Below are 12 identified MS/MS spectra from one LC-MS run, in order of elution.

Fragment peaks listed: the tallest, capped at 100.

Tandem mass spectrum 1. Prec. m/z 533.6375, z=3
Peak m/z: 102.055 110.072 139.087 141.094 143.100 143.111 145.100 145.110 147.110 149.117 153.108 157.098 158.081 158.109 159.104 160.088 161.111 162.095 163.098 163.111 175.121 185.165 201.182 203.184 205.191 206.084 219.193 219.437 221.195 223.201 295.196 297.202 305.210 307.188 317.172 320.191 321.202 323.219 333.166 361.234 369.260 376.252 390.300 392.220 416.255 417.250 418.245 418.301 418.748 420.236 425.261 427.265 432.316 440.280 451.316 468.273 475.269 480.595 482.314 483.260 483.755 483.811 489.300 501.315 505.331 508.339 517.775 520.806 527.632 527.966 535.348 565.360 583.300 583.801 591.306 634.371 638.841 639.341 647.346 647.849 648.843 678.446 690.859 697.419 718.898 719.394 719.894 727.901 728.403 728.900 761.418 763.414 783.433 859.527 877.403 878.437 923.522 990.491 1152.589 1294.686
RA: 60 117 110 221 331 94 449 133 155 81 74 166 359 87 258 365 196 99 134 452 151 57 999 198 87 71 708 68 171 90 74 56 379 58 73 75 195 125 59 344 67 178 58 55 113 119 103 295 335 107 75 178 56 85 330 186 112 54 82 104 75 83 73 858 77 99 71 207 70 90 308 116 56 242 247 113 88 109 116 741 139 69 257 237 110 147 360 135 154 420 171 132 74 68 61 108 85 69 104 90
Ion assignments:
- 451.316: y1 +K[+304.2054]
- 565.360: y2 +N
- 361.234: y3^2+ +R
- 418.748: y4^2+ +D
- 591.306: y7^2+ +SEE
- 418.301: b1 +[+304.2054]-I
- 505.331: b2 +S
- 634.371: b3 +E
- 763.414: b4 +E
- 878.437: b5 +D
- 517.775: b6^2+ +R
- 390.300: a1
- 527.632: precursor-18^3+
- 527.966: precursor-17^3+
- 102.055: imm E
- 305.210: tag ion
Ranked matches:
1) [+304.2054]-ISEEDRNK[+304.2054] 0.90

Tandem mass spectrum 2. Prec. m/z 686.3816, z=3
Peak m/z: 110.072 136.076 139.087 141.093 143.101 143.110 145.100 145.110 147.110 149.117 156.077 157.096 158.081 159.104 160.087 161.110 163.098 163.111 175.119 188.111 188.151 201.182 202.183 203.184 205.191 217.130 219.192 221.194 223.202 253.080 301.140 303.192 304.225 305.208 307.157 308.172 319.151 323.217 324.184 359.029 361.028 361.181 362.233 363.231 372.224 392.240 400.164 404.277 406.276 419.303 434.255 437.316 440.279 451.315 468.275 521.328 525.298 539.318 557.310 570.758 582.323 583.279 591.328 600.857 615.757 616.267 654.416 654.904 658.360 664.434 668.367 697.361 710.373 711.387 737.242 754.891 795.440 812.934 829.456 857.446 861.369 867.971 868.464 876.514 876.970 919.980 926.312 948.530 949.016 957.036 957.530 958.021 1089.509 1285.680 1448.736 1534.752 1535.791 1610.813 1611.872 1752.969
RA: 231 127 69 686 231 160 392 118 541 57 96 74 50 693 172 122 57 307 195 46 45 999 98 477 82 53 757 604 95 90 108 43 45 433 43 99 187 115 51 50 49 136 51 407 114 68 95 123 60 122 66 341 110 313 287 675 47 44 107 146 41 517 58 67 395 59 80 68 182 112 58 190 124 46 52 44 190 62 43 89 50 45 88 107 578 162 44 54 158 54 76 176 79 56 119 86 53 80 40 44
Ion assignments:
- 451.315: y1 +K[+304.2054]
- 664.434: y3 +NV
- 876.514: y5 +PD
- 600.857: y8^2+ +PAR
- 795.440: y12^2+
- 468.275: b1 +[+304.2054]-Y
- 525.298: b2 +G
- 582.323: b3 +G
- 710.373: b4 +Q
- 857.446: b5 +F
- 591.328: b8^2+ +PAR
- 697.361: b10^2+ +PD
- 440.279: a1
- 829.456: a5
- 136.076: imm Y
Ranked matches:
1) [+304.2054]-YGGQFPARPDNVK[+304.2054] 0.90

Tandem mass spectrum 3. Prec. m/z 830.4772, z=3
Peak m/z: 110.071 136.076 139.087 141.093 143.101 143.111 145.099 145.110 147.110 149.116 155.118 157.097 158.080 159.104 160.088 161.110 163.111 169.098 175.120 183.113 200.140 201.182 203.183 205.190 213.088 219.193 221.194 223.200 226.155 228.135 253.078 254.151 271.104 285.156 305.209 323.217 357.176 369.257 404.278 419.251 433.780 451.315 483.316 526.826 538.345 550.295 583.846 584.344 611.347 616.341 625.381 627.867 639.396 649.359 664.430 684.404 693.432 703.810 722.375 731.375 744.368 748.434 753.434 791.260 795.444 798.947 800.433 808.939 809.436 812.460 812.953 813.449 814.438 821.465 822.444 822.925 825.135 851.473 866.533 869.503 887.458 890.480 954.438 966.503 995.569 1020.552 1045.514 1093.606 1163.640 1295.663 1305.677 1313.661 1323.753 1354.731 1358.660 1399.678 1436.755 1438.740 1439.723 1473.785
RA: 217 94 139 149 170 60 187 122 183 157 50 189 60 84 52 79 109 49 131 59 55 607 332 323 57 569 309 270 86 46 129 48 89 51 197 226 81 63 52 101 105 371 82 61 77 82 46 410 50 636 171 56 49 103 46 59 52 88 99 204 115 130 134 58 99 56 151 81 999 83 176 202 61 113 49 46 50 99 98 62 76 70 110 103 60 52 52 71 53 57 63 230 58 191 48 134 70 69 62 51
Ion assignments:
- 451.315: y1 +K[+304.2054]
- 538.345: y2 +S
- 625.381: y3 +S
- 753.434: y4 +Q
- 866.533: y5 +L
- 995.569: y6 +E
- 1323.753: y9 +SLQ
- 369.257: b1^2+ +[+304.2054]-K[+304.2054]
- 433.780: b2^2+ +E
- 483.316: b3^2+ +V
- 526.826: b4^2+ +S
- 583.846: b5^2+ +N
- 812.460: b9^2+
- 305.209: tag ion
Ranked matches:
1) [+304.2054]-K[+304.2054]EVSNSLQELQSSK[+304.2054] 0.90

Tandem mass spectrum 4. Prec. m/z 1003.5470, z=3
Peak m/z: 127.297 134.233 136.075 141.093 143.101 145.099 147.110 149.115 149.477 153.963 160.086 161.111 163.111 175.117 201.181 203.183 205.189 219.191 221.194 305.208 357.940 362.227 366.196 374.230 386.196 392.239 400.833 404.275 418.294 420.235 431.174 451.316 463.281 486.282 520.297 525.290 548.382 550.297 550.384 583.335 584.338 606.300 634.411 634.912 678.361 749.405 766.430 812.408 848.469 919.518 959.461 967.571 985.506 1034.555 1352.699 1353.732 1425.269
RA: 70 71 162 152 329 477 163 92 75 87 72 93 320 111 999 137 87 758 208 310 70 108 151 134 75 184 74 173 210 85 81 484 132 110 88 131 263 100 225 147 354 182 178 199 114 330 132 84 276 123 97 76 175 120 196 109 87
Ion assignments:
- 451.316: y1 +K[+304.2054]
- 550.384: y2 +V
- 548.382: y4^2+ +K[+304.2054]I
- 634.411: y6^2+ +GD
- 392.239: b1 +[+304.2054]-S
- 463.281: b2 +A
- 520.297: b3 +G
- 678.361: b5 +GT
- 749.405: b6 +A
- 848.469: b7 +V
- 919.518: b8 +A
- 431.174: int DSVE
- 136.075: imm Y
- 305.208: tag ion
- 634.912: y6^2+ 13C
Ranked matches:
1) [+304.2054]-SAGGTAVANYDSVEDGDK[+304.2054]IVK[+304.2054] 0.99

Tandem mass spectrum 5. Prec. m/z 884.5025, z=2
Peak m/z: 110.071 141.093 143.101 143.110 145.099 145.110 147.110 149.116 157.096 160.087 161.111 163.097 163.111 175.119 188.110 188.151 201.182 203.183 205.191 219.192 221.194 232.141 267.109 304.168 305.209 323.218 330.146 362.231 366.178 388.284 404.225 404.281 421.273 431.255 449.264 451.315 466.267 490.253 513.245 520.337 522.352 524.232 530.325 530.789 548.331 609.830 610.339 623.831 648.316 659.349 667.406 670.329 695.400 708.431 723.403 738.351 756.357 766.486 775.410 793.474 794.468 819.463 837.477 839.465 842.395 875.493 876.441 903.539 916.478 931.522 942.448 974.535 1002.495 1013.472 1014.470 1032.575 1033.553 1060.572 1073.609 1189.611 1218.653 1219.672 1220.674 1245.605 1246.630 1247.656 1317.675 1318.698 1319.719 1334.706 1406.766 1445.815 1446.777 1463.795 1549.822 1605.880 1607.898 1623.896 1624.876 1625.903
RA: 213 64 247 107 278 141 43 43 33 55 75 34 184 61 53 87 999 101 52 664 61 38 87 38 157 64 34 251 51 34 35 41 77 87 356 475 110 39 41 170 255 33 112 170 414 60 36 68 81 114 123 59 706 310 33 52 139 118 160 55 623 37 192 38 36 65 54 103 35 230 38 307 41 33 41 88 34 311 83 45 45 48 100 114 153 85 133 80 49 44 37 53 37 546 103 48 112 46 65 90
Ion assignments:
- 451.315: y1 +K[+304.2054]
- 522.352: y2 +A
- 708.431: y3 +W
- 837.477: y4 +E
- 974.535: y5 +H
- 1073.609: y6 +V
- 1220.674: y7 +F
- 1319.719: y8 +V
- 1406.766: y9 +S
- 362.231: b1 +[+304.2054]-G
- 449.264: b2 +S
- 548.331: b3 +V
- 695.400: b4 +F
- 794.468: b5 +V
- 931.522: b6 +H
- 466.267: b6^2+
- 1060.572: b7 +E
- 530.789: b7^2+
- 1246.630: b8 +W
- 623.831: b8^2+
- 1317.675: b9 +A
- 659.349: b9^2+
- 819.463: y4-18
- 431.255: b2-18
- 530.325: b3-18
- 421.273: a2
- 520.337: a3
- 667.406: a4
- 1032.575: a7
- 1218.653: a8
- 875.493: precursor-18^2+
- 267.109: int HE
- 366.178: int VHE
- 513.245: int FVHE
- 110.071: imm H
- 305.209: tag ion
Ranked matches:
1) [+304.2054]-GSVFVHEWAK[+304.2054] 0.99

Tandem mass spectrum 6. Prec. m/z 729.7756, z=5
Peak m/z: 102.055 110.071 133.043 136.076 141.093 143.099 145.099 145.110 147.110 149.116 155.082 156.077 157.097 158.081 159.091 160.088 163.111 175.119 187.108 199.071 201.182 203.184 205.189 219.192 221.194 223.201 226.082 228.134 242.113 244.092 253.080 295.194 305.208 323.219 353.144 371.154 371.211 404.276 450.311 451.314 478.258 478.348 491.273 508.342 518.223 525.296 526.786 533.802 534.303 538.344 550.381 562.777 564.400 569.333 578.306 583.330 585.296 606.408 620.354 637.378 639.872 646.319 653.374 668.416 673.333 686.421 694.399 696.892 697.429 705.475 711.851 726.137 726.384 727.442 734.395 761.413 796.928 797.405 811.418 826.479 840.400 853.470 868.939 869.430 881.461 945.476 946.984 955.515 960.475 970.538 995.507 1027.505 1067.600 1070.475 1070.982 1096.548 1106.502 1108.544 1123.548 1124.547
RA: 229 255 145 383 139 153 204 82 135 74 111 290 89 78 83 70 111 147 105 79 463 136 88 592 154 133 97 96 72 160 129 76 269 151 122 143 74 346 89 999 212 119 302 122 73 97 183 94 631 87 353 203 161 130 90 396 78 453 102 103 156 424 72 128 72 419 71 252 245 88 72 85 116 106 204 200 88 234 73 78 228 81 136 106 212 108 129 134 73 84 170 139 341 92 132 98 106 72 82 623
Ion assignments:
- 451.314: y1 +K[+304.2054]
- 508.342: y2 +G
- 637.378: y3 +E
- 797.405: y4 +C[+57.0215]
- 960.475: y5 +Y
- 811.418: y8^2+ +DNK[+304.2054]
- 868.939: y9^2+ +D
- 946.984: y11^2+ +GV
- 491.273: b2 +[+304.2054]-AD
- 371.211: b4^2+ +IH
- 955.515: b6 +VD
- 478.258: b6^2+
- 526.786: b7^2+ +P
- 583.330: b8^2+ +I
- 639.872: b9^2+ +L
- 696.892: b10^2+ +N
- 761.413: b11^2+ +E
- 796.928: b12^2+ +A
- 620.354: y3-17
- 102.055: imm E
- 110.071: imm H
- 133.043: imm C(cam)
- 136.076: imm Y
Ranked matches:
1) [+304.2054]-ADIHVDPILNEAC[+57.0215]GVDDNK[+304.2054]YC[+57.0215]EGK[+304.2054] 0.99

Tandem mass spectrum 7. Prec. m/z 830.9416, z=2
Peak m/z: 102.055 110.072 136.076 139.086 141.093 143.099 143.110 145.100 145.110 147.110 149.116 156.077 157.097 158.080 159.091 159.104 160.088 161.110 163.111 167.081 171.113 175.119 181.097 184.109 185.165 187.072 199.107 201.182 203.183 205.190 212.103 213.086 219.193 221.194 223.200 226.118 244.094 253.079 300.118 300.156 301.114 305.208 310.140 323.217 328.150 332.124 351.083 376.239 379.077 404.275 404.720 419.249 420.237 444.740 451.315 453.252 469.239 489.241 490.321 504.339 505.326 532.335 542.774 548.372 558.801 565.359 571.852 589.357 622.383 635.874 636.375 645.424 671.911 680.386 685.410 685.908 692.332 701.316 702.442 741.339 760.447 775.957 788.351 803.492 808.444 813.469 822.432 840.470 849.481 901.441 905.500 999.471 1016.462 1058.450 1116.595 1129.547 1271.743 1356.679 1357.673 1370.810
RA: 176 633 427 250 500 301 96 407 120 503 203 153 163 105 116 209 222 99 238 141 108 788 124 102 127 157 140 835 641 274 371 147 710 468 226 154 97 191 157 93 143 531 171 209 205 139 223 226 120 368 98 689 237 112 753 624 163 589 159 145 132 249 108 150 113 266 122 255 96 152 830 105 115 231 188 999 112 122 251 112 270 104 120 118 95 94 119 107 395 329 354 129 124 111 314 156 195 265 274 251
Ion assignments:
- 175.119: y1 +R
- 489.241: y4 +AQD
- 701.316: y6 +PD
- 788.351: y7 +S
- 901.441: y8 +L
- 1016.462: y9 +D
- 1129.547: y10 +L
- 419.249: b1 +[+304.2054]-N
- 532.335: b2 +I
- 645.424: b3 +L
- 760.447: b4 +D
- 504.339: a2
- 822.432: precursor-17^2+
Ranked matches:
1) [+304.2054]-NILDLSPDAQDR 0.90

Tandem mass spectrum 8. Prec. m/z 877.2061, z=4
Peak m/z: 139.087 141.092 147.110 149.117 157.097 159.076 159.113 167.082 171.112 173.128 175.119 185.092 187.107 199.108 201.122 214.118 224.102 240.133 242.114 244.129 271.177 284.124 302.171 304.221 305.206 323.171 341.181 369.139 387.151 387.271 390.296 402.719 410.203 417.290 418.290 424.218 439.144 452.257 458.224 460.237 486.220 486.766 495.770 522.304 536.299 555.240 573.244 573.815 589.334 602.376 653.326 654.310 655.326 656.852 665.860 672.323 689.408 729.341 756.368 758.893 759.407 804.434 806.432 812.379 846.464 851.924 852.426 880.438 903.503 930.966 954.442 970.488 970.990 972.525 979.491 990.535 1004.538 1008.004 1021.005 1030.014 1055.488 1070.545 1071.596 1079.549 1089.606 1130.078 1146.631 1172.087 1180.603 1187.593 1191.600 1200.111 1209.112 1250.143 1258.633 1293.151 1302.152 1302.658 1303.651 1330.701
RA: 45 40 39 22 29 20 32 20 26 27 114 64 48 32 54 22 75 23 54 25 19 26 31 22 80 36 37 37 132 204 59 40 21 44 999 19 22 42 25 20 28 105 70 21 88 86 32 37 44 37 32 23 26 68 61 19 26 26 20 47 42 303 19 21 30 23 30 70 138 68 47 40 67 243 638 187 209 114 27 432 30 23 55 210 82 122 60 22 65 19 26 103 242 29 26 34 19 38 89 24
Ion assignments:
- 175.119: y1 +R
- 387.271: y3 +VL
- 589.334: y5 +SD
- 846.464: y8 +SGI
- 1004.538: y10 +SA
- 1303.651: y13 +PSD
- 758.893: y15^2+ +GR
- 851.924: y16^2+ +W
- 880.438: y17^2+ +G
- 930.966: y18^2+ +T
- 979.491: y19^2+ +P
- 653.326: y19^3+
- 1030.014: y20^2+ +T
- 1079.549: y21^2+ +V
- 1130.078: y22^2+ +T
- 1180.603: y23^2+ +T
- 1209.112: y24^2+ +G
- 1258.633: y25^2+ +V
- 1302.152: y26^2+ +S
- 418.290: b1 +[+304.2054]-L
- 602.376: b3 +PS
- 689.408: b4 +S
- 804.434: b5 +D
- 903.503: b6 +V
- 990.535: b7 +S
- 1089.606: b8 +V
- 1146.631: b9 +G
- 1330.701: b24^2+
- 271.177: y2-17
- 970.488: y19-18^2+
- 970.990: y19-17^2+
- 1021.005: y20-18^2+
- 1070.545: y21-18^2+
- 1172.087: y23-17^2+
- 1200.111: y24-18^2+
- 1250.143: y25-17^2+
- 1293.151: y26-18^2+
- 972.525: b7-18
- 1071.596: b8-18
- 390.296: a1
- 157.097: int VG
- 159.076: int GT
- 159.113: int VS-28
- 167.082: int PS-18
- 171.112: int GI
- 173.128: int TV-28
- 185.092: int PS
- 187.107: int VS
- 199.108: int TP
- 201.122: int TV
- 244.129: int SVG
- 302.171: int TTV
- 387.151: int PSSD
- 486.220: int PSSDV
- 655.326: int PTGWGR
- 852.426: y16^2+ 13C
- 1302.658: y26^2+ 13C
Ranked matches:
1) [+304.2054]-LPSSDVSVGTTVTPTGWGRPSDSASGISDVLR 0.99

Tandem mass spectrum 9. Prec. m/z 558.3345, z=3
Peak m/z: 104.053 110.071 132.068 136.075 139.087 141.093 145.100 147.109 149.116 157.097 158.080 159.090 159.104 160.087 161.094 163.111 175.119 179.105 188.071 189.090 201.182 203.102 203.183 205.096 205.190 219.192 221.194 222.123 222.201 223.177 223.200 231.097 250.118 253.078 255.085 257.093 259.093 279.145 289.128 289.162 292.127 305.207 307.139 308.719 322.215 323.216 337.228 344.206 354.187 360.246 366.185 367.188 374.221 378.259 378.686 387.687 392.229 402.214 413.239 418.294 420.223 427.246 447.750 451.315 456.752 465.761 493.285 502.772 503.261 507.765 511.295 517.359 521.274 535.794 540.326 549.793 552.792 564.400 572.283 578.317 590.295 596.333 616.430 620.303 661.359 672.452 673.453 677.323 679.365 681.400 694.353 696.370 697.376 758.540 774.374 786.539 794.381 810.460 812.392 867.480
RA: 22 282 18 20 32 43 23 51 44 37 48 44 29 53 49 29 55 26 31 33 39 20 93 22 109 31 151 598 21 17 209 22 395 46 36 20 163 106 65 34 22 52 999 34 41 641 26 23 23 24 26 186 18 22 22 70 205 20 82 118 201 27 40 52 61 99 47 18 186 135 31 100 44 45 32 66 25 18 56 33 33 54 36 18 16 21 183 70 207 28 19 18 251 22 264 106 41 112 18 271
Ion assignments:
- 175.119: y1 +R
- 289.162: y2 +N
- 620.303: y5 +TTE
- 677.323: y6 +G
- 774.374: y7 +P
- 387.687: y7^2+
- 418.294: b1 +[+304.2054]-I
- 517.359: b2 +V
- 616.430: b3 +V
- 673.453: b4 +G
- 786.539: b5 +L
- 378.686: y7-18^2+
- 758.540: a5
Ranked matches:
1) [+304.2054]-IVVGLIPGTTENR 0.90

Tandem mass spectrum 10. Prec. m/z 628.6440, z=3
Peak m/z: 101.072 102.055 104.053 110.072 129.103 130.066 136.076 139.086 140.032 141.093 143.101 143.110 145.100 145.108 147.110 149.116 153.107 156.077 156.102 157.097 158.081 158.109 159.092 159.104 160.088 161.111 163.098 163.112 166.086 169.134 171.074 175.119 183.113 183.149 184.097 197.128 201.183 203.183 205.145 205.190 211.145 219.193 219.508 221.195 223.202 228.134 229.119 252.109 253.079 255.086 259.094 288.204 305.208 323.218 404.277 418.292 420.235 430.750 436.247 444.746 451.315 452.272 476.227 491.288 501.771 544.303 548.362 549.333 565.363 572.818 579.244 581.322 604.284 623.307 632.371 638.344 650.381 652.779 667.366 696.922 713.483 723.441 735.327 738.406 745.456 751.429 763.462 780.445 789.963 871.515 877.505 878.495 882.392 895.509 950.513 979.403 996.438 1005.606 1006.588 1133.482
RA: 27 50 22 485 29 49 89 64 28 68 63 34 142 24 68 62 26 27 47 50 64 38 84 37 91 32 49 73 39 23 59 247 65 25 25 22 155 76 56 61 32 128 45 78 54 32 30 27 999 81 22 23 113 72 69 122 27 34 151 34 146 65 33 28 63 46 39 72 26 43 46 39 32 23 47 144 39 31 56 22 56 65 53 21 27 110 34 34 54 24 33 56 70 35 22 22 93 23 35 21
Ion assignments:
- 175.119: y1 +R
- 476.227: y3 +WD
- 604.284: y4 +Q
- 735.327: y5 +M
- 882.392: y6 +F
- 996.438: y7 +N
- 1133.482: y8 +H
- 581.322: b2 +[+304.2054]-FE
- 638.344: b3 +G
- 751.429: b4 +L
- 444.746: b5^2+ +H
- 501.771: b6^2+ +N
- 979.403: y7-17
- 101.072: imm Q
- 102.055: imm E
- 104.053: imm M
- 110.072: imm H
- 159.092: imm W
Ranked matches:
1) [+304.2054]-FEGLHNFMQWDR 0.99

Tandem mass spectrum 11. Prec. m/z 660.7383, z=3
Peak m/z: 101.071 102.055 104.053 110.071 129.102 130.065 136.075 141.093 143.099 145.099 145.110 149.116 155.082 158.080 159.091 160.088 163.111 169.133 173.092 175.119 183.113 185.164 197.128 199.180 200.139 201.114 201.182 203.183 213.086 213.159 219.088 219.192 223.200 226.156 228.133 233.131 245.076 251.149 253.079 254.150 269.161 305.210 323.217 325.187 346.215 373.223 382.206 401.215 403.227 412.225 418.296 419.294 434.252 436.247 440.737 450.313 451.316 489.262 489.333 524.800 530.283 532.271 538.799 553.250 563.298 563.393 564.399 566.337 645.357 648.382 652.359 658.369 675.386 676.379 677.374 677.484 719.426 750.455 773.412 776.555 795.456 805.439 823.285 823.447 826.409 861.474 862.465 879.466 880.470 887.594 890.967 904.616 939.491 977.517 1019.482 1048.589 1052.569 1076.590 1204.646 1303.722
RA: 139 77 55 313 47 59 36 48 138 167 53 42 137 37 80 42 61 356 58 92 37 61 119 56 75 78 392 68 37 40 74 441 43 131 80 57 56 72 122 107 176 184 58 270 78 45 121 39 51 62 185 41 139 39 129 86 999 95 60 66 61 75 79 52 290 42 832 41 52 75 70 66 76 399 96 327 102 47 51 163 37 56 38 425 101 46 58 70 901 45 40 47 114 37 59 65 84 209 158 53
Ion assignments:
- 451.316: y1 +K[+304.2054]
- 564.399: y2 +L
- 677.484: y3 +I
- 776.555: y4 +V
- 904.616: y5 +Q
- 434.252: b1 +[+304.2054]-E
- 563.298: b2 +E
- 676.379: b3 +I
- 823.447: b4 +F
- 880.470: b5 +G
- 977.517: b6 +P
- 1076.590: b7 +V
- 1204.646: b8 +Q
- 1303.722: b9 +V
- 658.369: b3-18
- 805.439: b4-18
- 862.465: b5-18
- 648.382: a3
- 795.456: a4
- 1048.589: a7
- 155.082: int GP
- 169.133: int PV-28
- 185.164: int VI-28
- 197.128: int PV
- 200.139: int VQ-28
- 213.159: int VI
- 228.133: int VQ
- 254.150: int GPV
- 325.187: int PVQ
- 382.206: int GPVQ
- 401.215: int FGPV
- 101.071: imm Q
- 102.055: imm E
- 305.210: tag ion
Ranked matches:
1) [+304.2054]-EEIFGPVQVILK[+304.2054] 0.99
Looks chimeric with: [+304.2054]-IATELEDMQIEVER (3+), giving y1 175.119, y3 403.227, b2 489.333, y4 532.271, y5 645.357, b4 719.426, y6 773.412, y8 1019.482

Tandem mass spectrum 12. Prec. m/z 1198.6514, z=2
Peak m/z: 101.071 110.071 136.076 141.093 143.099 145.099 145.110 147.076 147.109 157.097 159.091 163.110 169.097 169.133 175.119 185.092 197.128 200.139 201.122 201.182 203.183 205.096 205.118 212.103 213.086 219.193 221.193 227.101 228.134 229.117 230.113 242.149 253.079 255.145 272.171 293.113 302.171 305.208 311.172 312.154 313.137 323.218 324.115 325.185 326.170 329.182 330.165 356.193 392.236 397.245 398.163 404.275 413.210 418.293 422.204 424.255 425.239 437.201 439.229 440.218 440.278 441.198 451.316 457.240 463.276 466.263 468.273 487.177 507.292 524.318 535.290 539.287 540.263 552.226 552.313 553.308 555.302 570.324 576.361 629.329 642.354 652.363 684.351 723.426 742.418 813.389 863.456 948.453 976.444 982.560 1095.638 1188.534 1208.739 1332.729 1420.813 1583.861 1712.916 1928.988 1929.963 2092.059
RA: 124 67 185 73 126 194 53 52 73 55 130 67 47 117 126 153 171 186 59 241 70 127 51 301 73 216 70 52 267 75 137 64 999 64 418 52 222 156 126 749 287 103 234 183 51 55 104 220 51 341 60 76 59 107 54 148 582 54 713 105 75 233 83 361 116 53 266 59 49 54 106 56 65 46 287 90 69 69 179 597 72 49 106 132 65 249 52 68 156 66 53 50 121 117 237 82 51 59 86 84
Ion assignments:
- 175.119: y1 +R
- 272.171: y2 +P
- 642.354: y6
- 982.560: y9 +QIV
- 1095.638: y10 +L
- 1208.739: y11 +L
- 1420.813: y13 +PD
- 1583.861: y14 +Y
- 1712.916: y15 +E
- 1928.988: y17 +SE
- 468.273: b1 +[+304.2054]-Y
- 555.302: b2 +S
- 684.351: b3 +E
- 813.389: b4 +E
- 976.444: b5 +Y
- 1188.534: b7 +PD
- 255.145: y2-17
- 553.308: y5-18
- 723.426: y7-18
- 440.278: a1
- 948.453: a5
- 101.071: imm Q
- 136.076: imm Y
Ranked matches:
1) [+304.2054]-YSEEYPDLLQIVAVAEPR 0.90

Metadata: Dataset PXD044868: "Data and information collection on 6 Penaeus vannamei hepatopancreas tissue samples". This one is from Penaeus vannamei. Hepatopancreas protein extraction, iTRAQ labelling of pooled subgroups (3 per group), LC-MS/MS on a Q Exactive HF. Experimental condition: material: hepatopancreas; treatment: white spot syndrome virus infection; time: 12 h post infection. Proteolytic enzyme: trypsin. Instrument | Q Exactive HF.